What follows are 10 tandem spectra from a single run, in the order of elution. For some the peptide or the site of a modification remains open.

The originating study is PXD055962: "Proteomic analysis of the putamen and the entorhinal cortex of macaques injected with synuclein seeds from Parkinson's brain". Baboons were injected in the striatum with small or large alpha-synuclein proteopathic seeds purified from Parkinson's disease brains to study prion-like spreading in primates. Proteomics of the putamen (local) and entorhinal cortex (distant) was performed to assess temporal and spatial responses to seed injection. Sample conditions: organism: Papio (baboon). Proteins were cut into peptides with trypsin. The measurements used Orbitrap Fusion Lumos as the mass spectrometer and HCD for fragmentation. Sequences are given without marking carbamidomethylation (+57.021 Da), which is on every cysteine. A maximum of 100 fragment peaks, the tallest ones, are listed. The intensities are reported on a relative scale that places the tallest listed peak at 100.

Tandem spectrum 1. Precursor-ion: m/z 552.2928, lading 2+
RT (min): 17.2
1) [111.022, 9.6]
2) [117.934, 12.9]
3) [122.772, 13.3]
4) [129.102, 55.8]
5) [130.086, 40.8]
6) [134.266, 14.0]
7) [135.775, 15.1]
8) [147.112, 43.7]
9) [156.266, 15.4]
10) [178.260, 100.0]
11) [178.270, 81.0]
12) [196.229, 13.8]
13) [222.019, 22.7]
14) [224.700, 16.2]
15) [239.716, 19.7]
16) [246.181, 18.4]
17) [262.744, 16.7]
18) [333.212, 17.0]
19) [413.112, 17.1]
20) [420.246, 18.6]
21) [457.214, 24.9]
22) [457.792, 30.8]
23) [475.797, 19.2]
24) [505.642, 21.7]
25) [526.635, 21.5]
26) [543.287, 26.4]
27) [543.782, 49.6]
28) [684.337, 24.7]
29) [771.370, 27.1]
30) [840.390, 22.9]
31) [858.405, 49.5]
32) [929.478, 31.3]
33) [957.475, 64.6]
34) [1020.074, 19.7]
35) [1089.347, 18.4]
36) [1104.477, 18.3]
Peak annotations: y1 +K 147.112; y2 +V 246.181; y3 +S 333.212; y4 +S 420.246; b4 457.214; b6 +NL 684.337; b7 +S 771.370; b8 +S 858.405; b9 +V 957.475; y1-H2O 129.102; y1-NH3 130.086; y9-H2O 929.478; b8-H2O 840.390; parent-H2O(2+) 543.287; parent-NH3(2+) 543.782
First choice: RGQDNLSSVK - 0.99

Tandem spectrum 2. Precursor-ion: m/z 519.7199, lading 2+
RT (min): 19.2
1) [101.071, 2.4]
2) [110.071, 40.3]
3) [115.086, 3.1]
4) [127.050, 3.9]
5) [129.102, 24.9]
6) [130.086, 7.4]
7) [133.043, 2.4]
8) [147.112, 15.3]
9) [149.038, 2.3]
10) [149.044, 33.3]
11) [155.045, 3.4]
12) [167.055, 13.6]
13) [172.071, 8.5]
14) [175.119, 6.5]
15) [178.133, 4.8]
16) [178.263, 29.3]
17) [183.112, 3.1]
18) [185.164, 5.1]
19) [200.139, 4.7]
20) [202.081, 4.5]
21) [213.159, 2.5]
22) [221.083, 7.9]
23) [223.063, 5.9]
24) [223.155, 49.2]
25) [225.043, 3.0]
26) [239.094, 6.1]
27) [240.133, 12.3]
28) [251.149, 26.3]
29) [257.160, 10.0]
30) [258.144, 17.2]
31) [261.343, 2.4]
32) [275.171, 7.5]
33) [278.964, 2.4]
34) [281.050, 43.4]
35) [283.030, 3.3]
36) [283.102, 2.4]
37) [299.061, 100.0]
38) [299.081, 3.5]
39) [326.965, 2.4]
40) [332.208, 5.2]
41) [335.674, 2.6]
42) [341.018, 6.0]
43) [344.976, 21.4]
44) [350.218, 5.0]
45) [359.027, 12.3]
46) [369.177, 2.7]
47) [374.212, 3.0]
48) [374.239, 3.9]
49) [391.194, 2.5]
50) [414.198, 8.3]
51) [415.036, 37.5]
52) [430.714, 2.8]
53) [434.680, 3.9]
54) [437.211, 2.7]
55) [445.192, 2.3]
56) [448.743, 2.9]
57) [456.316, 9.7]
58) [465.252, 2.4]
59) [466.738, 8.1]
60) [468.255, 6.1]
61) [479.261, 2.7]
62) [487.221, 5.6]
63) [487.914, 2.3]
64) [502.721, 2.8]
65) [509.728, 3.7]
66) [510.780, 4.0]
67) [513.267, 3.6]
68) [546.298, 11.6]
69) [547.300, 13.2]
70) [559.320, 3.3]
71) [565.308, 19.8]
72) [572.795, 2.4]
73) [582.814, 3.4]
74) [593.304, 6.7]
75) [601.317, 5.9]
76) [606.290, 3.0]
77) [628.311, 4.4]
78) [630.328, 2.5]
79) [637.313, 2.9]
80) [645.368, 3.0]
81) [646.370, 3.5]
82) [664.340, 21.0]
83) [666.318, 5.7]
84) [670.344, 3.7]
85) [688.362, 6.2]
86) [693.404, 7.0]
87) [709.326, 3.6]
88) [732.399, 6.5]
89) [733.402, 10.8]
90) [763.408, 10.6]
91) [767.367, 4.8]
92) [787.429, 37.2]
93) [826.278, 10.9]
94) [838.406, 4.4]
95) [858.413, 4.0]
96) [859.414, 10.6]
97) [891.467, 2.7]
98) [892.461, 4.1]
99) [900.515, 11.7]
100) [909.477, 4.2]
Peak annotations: y1 +R 175.119; y3 +SE 391.194; y6 +DCC 826.278; b2 +LV 213.159; a2 185.164; C(cam) immonium 133.043
First choice: LVDCCSER - 0.85 or another sequence or form - 0.15

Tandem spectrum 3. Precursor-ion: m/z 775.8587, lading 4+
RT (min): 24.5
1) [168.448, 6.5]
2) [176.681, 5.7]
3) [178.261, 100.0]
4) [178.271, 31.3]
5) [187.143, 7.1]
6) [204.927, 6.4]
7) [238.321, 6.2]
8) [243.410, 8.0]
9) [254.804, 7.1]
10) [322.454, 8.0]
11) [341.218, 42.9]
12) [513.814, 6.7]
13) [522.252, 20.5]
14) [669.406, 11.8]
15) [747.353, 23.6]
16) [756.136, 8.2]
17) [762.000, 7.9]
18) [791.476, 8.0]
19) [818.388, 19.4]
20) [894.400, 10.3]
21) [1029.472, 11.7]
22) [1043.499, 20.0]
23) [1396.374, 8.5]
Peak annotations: y7 747.353; y8 +A 818.388; y10 +PQ 1043.499; y10(2+) 522.252; b18(2+) 894.400; b21(2+) +QAA 1029.472
First choice: AGETPSEEKKGEGDAATEQAAPQAPASSEEK - 0.60 or another sequence or form - 0.40

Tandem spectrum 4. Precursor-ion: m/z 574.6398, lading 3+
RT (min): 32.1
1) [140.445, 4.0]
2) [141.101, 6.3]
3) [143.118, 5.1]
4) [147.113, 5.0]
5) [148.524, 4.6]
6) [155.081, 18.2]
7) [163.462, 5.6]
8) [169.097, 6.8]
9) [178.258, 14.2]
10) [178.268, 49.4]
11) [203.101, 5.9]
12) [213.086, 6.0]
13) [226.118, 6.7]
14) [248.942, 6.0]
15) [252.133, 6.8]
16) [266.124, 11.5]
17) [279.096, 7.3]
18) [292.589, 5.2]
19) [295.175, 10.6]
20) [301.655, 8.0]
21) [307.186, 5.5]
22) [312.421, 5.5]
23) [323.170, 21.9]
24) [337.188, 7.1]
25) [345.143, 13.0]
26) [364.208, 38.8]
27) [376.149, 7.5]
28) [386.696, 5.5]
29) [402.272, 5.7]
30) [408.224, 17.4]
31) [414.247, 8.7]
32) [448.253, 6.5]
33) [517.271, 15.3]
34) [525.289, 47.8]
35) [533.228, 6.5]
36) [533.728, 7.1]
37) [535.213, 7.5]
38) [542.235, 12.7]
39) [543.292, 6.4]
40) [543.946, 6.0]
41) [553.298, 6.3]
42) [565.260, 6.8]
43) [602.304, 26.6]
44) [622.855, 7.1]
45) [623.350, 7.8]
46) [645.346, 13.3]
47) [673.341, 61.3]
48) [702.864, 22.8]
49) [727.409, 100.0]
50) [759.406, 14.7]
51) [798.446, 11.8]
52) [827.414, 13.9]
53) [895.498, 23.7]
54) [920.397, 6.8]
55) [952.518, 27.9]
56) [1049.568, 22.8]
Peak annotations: y5 517.271; y7 +PL 727.409; y7(2+) 364.208; y8 +A 798.446; y9 +P 895.498; y9(2+) 448.253; y10 +G 952.518; y11 +P 1049.568; y11(2+) 525.289; b3 +GHA 266.124; b7 602.304; b7(2+) 301.655; b8 +A 673.341; b10 +PG 827.414; a8 645.346; int(AP-CO) 141.101; int(PG) 155.081; int(AP) 169.097; int(APG) 226.118; int(PGP) 252.133; int(APGP) 323.170; int(APPA) 337.188; int(PPAAA) 408.224; int(PAPLSS) 553.298
First choice: GHAPPAAAPGPAPLSSPAR - 0.90

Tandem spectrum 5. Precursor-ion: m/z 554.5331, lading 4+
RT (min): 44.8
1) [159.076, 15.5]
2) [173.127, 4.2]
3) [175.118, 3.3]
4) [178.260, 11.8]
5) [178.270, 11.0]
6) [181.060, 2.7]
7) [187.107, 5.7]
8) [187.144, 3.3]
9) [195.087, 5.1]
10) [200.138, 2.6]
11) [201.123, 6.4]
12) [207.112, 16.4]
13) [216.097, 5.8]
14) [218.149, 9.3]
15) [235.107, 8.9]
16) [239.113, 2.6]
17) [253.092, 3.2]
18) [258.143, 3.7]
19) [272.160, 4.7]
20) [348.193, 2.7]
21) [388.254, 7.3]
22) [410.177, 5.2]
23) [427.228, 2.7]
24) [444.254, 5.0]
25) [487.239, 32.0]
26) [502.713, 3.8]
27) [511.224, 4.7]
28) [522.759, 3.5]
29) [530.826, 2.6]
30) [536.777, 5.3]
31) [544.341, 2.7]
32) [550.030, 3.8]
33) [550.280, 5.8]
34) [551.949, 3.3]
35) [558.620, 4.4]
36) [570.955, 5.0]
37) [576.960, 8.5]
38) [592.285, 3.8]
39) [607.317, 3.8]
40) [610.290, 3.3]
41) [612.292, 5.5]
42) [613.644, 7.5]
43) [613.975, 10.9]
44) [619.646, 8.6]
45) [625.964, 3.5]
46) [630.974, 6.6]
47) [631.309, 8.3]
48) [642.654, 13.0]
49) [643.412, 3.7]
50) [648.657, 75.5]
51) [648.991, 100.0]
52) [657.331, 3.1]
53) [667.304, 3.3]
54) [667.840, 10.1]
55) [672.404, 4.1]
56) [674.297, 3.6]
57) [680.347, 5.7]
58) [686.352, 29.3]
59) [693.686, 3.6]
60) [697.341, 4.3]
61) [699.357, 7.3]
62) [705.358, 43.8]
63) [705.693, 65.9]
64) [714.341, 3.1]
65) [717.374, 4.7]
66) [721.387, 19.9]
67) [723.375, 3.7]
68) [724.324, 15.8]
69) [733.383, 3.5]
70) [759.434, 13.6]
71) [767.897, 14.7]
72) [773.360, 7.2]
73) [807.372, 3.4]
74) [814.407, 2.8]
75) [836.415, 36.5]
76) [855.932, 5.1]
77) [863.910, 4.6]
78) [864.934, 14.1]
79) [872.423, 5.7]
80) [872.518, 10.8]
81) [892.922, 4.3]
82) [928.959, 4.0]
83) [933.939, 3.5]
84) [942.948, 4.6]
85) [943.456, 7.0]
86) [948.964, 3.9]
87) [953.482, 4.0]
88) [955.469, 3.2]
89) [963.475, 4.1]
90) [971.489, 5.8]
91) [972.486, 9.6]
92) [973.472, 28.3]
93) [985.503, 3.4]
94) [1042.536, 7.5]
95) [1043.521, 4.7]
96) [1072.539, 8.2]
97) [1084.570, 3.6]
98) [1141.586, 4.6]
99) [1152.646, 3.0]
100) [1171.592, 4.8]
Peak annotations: y2 +AK 218.149; y4 +GL 388.254; y7 +GFE 721.387; y8 +D 836.415; y9 +H 973.472; y9(2+) 487.239; y10 +V 1072.539; y10(2+) 536.777; y12(2+) +YV 667.840; y13(2+) +V 717.374; y14(2+) +T 767.897; y16(2+) +GH 864.934; y16(3+) 576.960; y17(2+) +Q 928.959; y17(3+) 619.646; y18(2+) +S 972.486; y18(3+) 648.657; y19(3+) +I 686.352; y20(3+) +G 705.358; b2 +TG 159.076; b3 +I 272.160; b10(2+) 522.759; b18(2+) 942.948; y2-H2O 200.138; y2-NH3 201.123; y9-H2O 955.469; y16-H2O(2+) 855.932; y18-H2O(2+) 963.475; b18-H2O(2+) 933.939; parent-H2O(4+) 550.030; parent-NH3(4+) 550.280; int(GH) 195.087; int(SQ) 216.097; int(HT) 239.113; int(HD) 253.092; int(GIS) 258.143; int(SQGH) 410.177; y18(3+) 13C 648.991; y20(3+) 13C 705.693; b18(2+) 13C 943.456
First choice: TGISQGHTVYVVHDGFEGLAK - 0.99

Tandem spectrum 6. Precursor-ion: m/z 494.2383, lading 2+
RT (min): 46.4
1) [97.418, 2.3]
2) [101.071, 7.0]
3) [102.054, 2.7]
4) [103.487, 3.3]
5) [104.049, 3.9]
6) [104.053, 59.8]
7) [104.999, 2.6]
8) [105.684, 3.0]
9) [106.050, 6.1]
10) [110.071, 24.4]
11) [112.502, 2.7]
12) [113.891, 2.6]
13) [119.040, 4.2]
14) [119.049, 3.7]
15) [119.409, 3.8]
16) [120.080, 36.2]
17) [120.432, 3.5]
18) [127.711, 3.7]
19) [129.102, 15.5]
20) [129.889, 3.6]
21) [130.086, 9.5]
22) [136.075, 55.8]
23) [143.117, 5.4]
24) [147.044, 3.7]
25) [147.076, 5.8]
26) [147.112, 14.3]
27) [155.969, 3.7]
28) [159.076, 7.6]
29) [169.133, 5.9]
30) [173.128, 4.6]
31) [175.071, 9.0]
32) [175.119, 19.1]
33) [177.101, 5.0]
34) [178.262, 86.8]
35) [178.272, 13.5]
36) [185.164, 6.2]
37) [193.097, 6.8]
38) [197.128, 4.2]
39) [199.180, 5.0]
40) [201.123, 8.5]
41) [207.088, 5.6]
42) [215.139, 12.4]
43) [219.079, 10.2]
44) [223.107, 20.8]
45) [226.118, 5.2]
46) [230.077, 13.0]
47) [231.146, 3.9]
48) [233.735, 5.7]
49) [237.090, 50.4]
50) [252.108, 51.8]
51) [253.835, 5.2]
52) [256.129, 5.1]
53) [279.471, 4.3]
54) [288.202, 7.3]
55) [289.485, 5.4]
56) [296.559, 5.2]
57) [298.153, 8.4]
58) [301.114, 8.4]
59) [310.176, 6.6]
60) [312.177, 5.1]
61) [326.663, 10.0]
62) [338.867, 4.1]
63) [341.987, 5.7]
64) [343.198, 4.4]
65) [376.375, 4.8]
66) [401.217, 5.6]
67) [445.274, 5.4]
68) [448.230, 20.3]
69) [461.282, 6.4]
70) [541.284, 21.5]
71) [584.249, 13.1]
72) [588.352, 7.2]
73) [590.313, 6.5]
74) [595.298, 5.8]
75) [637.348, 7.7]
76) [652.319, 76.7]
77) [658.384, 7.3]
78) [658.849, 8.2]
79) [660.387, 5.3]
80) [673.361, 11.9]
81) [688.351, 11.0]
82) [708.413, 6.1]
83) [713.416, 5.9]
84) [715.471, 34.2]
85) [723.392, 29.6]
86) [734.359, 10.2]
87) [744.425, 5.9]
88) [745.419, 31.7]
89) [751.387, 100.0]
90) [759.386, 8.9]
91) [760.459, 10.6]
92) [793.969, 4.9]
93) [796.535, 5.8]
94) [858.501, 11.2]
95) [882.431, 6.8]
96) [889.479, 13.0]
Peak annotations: y1 +S 106.050; y2 +M 237.090; b2 +HN 252.108; b4 +PV 448.230; b5 +F 595.298; b5(2+) 298.153; b6 +G 652.319; b6(2+) 326.663; b7 +V 751.387; b8 +M 882.431; y2-H2O 219.079; b7-NH3 734.359; a7 723.392; int(PVFG) 401.217; M immonium 104.053; H immonium 110.071; F immonium 120.080
First choice: HNPVFGVMS - 0.99

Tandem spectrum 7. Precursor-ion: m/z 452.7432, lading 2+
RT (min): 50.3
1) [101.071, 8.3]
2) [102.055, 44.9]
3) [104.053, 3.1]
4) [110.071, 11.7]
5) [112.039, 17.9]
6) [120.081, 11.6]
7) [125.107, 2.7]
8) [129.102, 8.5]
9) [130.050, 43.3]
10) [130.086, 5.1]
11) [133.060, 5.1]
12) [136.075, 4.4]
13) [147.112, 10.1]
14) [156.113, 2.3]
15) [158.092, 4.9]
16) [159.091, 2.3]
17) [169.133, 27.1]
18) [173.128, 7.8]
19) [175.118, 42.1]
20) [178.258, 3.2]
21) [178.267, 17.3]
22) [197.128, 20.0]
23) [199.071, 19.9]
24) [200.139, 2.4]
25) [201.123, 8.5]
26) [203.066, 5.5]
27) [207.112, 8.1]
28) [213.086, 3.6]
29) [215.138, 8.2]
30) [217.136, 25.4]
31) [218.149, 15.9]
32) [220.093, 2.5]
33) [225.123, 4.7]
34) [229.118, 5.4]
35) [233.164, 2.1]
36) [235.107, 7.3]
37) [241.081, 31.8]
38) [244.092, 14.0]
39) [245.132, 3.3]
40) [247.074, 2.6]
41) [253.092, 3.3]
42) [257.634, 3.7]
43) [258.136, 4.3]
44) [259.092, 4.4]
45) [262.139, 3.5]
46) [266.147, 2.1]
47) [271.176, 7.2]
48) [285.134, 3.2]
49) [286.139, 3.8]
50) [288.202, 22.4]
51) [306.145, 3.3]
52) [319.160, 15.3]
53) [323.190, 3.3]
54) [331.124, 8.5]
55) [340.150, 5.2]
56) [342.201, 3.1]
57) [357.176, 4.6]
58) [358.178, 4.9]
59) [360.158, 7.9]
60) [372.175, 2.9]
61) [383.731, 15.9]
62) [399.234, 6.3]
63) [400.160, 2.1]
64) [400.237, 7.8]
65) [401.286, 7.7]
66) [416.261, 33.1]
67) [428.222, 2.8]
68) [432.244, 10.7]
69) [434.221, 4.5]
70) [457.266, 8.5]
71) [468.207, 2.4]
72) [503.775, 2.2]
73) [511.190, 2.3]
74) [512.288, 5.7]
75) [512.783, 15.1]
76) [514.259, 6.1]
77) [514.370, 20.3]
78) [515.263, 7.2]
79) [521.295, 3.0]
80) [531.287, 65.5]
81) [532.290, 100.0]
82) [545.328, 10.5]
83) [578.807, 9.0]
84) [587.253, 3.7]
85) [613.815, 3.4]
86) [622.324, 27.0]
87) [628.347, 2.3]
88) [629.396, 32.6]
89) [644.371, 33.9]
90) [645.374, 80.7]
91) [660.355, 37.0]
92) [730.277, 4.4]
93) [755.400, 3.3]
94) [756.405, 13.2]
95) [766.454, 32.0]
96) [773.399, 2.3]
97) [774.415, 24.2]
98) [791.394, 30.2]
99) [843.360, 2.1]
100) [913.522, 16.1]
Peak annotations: y1 +K 147.112; y2 +D 262.139; y3 +G 319.160; y4 +L 432.244; y5 +L 545.328; y6 +D 660.355; y7 +M 791.394; b2 +IM 245.132; b3 +D 360.158; y1-H2O 129.102; y1-NH3 130.086; a2 217.136; M immonium 104.053
First choice: IMDLLGDK - 0.90

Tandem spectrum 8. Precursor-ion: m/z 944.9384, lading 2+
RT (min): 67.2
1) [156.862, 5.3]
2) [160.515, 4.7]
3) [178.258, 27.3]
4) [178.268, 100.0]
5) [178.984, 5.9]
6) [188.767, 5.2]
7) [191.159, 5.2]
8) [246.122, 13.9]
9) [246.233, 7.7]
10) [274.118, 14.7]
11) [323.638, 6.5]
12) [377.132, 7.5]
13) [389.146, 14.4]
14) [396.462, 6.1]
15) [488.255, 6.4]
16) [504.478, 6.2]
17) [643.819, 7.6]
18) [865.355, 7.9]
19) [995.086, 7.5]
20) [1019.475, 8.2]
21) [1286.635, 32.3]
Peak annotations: y8 1019.475; y11 +PGI 1286.635; y11(2+) 643.819; b2 +SW 274.118; b3 +D 389.146; a2 246.122
First choice: SWDVDPGICNLDEQLK - 0.90

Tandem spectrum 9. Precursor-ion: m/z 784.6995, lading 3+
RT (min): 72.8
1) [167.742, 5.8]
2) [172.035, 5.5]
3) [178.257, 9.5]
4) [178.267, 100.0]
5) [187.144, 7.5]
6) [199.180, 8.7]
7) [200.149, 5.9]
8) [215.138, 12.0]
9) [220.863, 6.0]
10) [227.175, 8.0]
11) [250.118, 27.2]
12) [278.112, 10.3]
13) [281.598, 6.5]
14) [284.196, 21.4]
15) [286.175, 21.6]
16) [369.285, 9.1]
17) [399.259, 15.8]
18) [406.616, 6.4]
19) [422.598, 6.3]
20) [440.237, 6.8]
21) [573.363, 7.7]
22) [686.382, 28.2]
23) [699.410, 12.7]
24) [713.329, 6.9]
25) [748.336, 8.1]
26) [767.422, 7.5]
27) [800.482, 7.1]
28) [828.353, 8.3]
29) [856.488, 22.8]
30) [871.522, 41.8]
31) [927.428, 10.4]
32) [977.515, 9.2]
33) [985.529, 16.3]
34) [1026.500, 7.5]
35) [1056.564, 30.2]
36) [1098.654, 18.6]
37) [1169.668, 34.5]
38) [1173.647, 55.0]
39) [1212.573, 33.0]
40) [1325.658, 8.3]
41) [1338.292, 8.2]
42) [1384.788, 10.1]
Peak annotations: y3 +HQR 440.237; y6 +SAD 713.329; y7 +D 828.353; y8 +V 927.428; y9 +V 1026.500; y10 +W 1212.573; y11 +I 1325.658; b2 +NY 278.112; a2 250.118
First choice: NYFESTDGLIWVVDSADHQR - 0.90
Another precursor seems to contribute: LASQANIAQVLAELK (2+, m/z 784.95): y5 573.363; y7 800.482; y8 871.522; y10 1098.654

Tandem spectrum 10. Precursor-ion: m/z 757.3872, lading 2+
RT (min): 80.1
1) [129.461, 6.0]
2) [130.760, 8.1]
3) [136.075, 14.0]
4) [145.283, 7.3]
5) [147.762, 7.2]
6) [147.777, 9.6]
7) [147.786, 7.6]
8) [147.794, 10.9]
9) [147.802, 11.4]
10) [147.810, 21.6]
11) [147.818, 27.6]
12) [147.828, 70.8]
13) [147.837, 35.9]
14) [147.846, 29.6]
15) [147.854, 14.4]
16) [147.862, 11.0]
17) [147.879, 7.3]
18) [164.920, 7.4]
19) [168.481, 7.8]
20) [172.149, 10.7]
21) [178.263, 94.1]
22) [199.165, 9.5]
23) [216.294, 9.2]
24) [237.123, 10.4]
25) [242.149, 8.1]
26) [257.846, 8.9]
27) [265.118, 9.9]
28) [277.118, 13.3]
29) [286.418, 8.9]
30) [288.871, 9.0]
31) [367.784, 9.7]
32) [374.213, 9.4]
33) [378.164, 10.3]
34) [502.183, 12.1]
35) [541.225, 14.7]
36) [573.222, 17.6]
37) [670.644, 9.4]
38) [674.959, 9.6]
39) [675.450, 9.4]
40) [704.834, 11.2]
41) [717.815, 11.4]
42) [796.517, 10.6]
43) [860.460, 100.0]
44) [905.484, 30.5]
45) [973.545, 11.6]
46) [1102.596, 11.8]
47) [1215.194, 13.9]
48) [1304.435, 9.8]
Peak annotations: y3 +AQR 374.213; y7 860.460; y8 +I 973.545; y9 +E 1102.596; b2 +YT 265.118; b4 +FE 541.225; a2 237.123; int(TFE) 378.164; Y immonium 136.075
First choice: YTFEIPFLEAQR - 0.90